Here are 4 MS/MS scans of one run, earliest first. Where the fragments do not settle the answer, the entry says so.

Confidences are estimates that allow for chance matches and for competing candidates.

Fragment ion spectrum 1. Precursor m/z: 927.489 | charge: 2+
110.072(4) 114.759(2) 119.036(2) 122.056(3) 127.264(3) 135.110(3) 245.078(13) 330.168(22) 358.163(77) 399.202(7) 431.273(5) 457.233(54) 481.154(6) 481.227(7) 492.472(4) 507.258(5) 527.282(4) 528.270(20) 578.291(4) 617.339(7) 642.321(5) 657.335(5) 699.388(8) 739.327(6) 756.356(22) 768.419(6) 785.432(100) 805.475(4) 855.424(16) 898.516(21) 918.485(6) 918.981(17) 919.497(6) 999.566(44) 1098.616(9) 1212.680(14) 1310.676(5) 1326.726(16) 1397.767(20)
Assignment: [Formyl]-SELVANNVTLPAGEQRK (strong, 90%)
Chemical formula: C78H132N24O28; Theoretical neutral mass: 1852.9643 Da; Neutral mass: 1852.963 Da
Labelled peaks:
245.078 b2
330.168 a3
358.163 b3
399.202 int(VANN)
431.273 y3
457.233 b4
528.270 b5
617.339 y5
642.321 b6
699.388 y13²⁺
739.327 b7-NH3
756.356 b7
785.432 y7
855.424 b8
898.516 y8
918.485 parent-H2O²⁺
918.981 parent-NH3²⁺
999.566 y9
1212.680 y11
1326.726 y12
1397.767 y13

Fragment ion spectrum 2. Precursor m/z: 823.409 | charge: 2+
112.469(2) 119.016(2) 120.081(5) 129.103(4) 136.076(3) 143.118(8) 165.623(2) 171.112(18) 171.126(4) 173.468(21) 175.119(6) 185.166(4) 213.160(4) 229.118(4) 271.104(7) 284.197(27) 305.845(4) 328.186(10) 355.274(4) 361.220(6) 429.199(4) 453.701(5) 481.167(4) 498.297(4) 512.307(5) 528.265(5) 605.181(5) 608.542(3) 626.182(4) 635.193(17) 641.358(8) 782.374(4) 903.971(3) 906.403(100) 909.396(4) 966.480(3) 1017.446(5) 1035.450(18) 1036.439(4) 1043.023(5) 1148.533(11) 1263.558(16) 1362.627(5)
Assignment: AVLVDLEPGT[Formyl]M[Oxidation]DSVR (moderate, 75%); else AVLVDLEPGTM[Oxidation]DS[Formyl]VR (very weak, 10%)
The doubt is over which residue is modified.
Neutral mass: 1644.803 Da
Labelled peaks under the best match:
143.118 a2
171.112 b2
175.119 y1
185.166 int(VL-CO)
213.160 int(VL)
229.118 int(DL)
284.197 b3
328.186 int(LVD)
361.220 y3
453.701 y8²⁺
498.297 b5
906.403 y8
1017.446 y9-H2O
1035.450 y9
1148.533 y10
1263.558 y11
1362.627 y12

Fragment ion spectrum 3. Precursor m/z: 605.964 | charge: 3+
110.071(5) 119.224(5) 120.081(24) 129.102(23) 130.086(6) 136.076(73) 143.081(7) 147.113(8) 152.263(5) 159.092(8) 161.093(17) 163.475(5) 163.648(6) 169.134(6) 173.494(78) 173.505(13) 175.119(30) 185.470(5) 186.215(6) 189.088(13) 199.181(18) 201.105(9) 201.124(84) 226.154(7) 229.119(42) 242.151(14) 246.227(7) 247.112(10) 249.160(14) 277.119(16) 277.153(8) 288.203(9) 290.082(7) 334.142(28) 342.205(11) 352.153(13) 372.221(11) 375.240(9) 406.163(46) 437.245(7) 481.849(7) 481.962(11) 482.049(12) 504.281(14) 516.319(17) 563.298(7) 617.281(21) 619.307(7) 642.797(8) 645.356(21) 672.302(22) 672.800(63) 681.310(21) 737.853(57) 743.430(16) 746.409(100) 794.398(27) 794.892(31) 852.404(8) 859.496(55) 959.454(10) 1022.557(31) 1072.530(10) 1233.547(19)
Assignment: DLILQC[Carboxymethyl]LD[Dehydrated]DKDESIR (weak, 45%); else DLILQC[Carboxymethyl]LDD[Dehydrated]KDESIR (weak, 45%)
The doubt is over which residue is modified.
Neutral mass: 1814.870 Da
Labelled peaks under the best match:
175.119 y1
201.124 a2
229.119 b2
288.203 y2
342.205 b3
375.240 y3
504.281 y4
617.281 y10²⁺
619.307 y5
672.302 y11-H2O²⁺
672.800 y11-NH3²⁺
681.310 y11²⁺
737.853 y12²⁺
794.398 y13²⁺
794.892 y13²⁺ M+1
959.454 y8
1072.530 y9
1233.547 y10

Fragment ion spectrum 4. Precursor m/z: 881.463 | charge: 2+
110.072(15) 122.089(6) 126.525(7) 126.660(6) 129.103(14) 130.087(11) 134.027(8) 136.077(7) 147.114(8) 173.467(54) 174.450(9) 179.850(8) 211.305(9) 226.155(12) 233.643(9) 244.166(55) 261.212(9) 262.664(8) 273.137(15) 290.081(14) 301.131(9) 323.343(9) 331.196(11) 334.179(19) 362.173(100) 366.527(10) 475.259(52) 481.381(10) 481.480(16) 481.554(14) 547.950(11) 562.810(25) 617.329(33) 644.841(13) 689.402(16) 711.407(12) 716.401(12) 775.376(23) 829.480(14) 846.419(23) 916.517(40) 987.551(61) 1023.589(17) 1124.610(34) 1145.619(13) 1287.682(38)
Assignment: [Formyl]-YGLIYHASLVGQTSPK (strong, 90%)
Chemical formula: C81H124N20O24; Theoretical neutral mass: 1760.9097 Da; Neutral mass: 1760.911 Da
Labelled peaks:
110.072 immonium H
129.103 y1-H2O
130.087 y1-NH3
136.077 immonium Y
147.114 y1
226.155 y2-H2O
244.166 y2
273.137 int(YH-CO)
301.131 int(YH)
331.196 y3
334.179 a3
362.173 b3
475.259 b4
562.810 y11²⁺
617.329 y6
716.401 y7
775.376 b6
829.480 y8
846.419 b7
916.517 y9
987.551 y10
1124.610 y11
1145.619 b10
1287.682 y12

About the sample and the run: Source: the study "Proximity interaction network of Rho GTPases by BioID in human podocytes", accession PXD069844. Organism: Homo sapiens. Sample conditions: material: immortalized podocytes, streptavidin pulldown; treatment: BioID bait Cdc42; genotype: wild type. Digestion protease: trypsin. Spectrometer: Orbitrap Fusion.